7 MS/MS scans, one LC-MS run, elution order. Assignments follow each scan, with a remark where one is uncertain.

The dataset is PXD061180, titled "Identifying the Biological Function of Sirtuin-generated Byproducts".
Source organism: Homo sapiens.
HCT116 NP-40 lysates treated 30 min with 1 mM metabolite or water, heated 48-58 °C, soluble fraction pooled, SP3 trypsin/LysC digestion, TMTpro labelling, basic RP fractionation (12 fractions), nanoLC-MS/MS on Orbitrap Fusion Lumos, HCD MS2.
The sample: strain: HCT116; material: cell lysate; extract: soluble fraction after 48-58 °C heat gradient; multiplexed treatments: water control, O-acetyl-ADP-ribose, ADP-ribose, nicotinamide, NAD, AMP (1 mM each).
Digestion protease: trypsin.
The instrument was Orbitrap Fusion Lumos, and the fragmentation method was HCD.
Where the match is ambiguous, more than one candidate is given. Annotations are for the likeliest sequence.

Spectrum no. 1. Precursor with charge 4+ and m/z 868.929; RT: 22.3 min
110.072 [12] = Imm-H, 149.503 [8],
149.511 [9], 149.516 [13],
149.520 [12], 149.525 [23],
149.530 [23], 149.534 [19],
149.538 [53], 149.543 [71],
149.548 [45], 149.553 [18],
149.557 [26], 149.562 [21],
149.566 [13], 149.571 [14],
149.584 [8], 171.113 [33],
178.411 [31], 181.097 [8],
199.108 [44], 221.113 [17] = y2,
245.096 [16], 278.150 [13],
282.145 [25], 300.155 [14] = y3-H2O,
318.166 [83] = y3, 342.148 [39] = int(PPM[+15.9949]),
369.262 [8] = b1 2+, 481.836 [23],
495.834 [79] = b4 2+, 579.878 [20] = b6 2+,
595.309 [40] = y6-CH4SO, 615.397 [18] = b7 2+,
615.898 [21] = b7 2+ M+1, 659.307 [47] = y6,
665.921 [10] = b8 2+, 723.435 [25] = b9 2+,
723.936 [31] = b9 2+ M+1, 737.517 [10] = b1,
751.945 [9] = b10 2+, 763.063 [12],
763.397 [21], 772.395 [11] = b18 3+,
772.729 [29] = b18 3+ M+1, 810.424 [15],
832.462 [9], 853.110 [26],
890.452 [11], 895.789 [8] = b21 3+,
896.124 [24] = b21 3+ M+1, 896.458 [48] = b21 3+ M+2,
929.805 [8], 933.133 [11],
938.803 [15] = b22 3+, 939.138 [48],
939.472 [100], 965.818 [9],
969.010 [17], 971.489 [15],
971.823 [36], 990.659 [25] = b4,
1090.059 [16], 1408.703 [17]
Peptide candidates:
  [+304.2071]-K[+304.2071]GPVPAATN[+0.9840]GC[+57.0215]TGDANGHLQEEPPM[+15.9949]PTT, probability 85%

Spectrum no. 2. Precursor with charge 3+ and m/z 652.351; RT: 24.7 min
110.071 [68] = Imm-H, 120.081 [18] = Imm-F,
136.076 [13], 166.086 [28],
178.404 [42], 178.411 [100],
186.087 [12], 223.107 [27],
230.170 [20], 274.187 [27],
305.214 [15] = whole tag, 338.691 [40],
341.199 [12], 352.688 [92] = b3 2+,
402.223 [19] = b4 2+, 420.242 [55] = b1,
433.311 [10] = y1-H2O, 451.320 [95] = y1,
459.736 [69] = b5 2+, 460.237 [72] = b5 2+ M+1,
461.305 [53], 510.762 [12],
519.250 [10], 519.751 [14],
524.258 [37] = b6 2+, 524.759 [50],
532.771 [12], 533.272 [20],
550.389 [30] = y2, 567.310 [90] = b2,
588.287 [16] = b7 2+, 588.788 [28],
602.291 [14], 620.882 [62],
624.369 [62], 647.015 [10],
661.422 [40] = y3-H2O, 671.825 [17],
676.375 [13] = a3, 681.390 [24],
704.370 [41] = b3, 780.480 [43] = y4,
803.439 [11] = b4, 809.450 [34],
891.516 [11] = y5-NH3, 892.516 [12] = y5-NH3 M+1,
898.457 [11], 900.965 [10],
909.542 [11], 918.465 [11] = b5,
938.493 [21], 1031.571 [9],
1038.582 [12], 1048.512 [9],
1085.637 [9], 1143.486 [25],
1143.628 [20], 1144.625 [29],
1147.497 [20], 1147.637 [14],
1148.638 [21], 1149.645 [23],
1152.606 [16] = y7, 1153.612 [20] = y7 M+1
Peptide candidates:
  [+304.2071]-DFHVDEQTT[+27.9949]VK[+304.2071], probability 50%
  [+304.2071]-DFHVDEQT[+27.9949]TVK[+304.2071], probability 40%

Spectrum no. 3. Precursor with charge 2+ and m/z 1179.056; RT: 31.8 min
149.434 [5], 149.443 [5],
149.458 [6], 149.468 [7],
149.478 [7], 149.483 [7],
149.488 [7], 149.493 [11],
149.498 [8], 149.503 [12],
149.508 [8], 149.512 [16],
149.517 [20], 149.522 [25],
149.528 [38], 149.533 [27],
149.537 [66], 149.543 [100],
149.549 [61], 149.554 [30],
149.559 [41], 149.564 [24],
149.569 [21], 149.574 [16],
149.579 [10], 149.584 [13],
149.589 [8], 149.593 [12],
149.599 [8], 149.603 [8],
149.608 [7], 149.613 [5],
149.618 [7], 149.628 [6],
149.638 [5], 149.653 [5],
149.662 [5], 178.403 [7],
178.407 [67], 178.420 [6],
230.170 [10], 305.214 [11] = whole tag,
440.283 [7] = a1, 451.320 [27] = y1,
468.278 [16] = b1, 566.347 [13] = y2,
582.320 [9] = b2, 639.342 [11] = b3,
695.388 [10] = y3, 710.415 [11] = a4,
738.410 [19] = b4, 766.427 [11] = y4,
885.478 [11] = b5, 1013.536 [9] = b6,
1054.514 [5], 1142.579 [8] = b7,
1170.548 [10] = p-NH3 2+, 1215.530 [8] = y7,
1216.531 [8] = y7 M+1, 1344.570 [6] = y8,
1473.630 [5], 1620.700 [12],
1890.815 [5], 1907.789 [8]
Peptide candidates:
  [+304.2071]-YNGVFQEC[+57.0215]C[+57.0215]Q[+0.9840]AEDK[+304.2071], probability 99%

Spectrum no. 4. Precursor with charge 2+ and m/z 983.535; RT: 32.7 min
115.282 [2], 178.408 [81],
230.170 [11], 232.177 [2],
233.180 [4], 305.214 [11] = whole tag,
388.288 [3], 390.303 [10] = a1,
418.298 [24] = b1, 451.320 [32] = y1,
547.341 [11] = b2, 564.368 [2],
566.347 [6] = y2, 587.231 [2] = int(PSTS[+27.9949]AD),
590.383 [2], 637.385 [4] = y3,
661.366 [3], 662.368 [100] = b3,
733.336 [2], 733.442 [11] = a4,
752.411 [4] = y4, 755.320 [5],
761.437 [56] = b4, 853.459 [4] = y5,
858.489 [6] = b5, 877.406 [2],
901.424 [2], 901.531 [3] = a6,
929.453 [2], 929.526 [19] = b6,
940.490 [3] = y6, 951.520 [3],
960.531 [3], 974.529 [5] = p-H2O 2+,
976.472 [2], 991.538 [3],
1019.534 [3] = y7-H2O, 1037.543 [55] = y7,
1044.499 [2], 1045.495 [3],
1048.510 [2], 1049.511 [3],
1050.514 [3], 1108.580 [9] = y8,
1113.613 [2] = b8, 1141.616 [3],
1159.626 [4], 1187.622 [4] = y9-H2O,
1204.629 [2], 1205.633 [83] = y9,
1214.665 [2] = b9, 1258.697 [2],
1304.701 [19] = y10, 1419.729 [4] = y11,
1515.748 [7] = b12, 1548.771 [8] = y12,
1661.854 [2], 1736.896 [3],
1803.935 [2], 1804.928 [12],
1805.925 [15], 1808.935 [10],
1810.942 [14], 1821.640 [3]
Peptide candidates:
  [+304.2071]-IEDVPAPSTS[+27.9949]ADK[+304.2071], probability 90%

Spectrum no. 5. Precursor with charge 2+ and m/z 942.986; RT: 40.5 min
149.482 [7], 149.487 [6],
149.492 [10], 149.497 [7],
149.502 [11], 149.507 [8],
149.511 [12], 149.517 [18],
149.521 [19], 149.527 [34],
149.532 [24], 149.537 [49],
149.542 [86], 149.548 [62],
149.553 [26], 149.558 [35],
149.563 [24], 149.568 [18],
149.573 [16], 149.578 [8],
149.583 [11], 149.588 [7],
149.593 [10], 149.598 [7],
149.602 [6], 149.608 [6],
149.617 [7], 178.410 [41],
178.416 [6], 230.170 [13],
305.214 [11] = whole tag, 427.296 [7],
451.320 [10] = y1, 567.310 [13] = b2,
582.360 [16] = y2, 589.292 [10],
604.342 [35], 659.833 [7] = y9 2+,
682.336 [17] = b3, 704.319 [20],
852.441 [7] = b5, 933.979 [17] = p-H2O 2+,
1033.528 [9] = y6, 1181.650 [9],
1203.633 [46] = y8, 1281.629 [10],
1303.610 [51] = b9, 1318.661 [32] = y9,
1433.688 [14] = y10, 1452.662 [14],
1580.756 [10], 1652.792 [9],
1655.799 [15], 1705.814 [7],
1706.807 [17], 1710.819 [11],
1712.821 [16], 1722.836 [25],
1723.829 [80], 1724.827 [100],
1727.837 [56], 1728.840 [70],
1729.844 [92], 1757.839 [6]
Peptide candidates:
  [+304.2071]-FDDAVVQSDMK[+304.2071] + a sodium ion in place of a proton (+21.982 Da) (site open), probability 90%

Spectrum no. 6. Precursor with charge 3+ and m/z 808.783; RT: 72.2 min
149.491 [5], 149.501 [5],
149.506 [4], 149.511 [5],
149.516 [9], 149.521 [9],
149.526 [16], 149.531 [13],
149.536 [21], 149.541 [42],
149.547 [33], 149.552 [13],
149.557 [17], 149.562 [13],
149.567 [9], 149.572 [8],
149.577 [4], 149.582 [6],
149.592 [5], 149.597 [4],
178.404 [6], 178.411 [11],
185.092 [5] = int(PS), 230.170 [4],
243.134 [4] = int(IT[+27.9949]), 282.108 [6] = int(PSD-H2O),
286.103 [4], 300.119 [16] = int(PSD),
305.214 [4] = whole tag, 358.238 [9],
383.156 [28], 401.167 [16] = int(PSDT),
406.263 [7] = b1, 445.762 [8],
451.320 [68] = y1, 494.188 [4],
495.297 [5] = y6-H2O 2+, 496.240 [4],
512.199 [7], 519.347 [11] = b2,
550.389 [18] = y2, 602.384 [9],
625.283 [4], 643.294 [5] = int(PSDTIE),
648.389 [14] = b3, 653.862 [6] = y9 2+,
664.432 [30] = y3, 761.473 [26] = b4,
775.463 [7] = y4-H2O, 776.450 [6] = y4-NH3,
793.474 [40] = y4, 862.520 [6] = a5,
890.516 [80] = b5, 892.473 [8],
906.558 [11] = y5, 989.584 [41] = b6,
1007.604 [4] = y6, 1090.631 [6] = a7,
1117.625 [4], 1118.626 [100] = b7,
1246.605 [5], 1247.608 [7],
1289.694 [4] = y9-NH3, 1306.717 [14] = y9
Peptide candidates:
  [+304.2071]-TIT[+27.9949]LEVEPSDTIENVK[+304.2071], probability 90%

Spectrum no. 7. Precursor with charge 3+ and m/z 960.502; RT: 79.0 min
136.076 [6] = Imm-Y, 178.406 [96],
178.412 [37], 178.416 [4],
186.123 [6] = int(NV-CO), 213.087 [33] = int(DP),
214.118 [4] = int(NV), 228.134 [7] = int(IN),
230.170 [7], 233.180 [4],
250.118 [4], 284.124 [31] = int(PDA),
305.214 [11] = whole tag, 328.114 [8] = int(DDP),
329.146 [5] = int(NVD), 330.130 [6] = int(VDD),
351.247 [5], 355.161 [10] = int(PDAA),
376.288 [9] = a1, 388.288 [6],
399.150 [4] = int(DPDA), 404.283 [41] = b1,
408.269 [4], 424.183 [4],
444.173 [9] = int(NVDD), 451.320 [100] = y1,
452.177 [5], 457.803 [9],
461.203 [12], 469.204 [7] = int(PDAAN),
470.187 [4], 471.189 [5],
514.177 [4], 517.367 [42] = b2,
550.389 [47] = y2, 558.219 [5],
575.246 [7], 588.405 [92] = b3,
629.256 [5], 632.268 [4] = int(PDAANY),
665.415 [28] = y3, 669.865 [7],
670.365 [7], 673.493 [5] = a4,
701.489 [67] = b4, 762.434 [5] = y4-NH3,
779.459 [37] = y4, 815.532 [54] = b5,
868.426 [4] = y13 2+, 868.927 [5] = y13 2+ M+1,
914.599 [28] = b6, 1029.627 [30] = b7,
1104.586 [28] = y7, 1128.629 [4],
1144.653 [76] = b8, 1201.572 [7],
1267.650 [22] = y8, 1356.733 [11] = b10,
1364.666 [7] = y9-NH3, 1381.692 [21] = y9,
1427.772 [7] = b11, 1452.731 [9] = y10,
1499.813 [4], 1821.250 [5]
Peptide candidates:
  [+304.2071]-VIAINVDDPDAANYN[-17.0265]DINDVK[+304.2071], probability 70%